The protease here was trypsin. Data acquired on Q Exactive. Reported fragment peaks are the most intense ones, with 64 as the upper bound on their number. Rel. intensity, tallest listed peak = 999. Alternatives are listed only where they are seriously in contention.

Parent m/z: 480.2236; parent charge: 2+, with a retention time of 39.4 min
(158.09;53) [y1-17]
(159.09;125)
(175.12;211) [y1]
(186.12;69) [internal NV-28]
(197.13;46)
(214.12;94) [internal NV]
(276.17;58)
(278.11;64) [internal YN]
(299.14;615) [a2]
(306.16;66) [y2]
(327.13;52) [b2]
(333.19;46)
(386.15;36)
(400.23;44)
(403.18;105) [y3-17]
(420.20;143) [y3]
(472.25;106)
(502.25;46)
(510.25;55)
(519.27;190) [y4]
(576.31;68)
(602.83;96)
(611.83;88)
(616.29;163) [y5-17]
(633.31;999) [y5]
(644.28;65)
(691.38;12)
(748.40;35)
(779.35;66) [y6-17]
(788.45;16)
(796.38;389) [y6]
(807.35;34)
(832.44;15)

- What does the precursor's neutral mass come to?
  958.433 Da; that is (m/z − 1.00728) times 2.

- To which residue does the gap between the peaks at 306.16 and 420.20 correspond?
  The peaks are 114.04 apart, matching asparagine (N) with residue mass 114.04.

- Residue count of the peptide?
  It contains 7 residues.

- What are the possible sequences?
  * YYNVNMR | 99%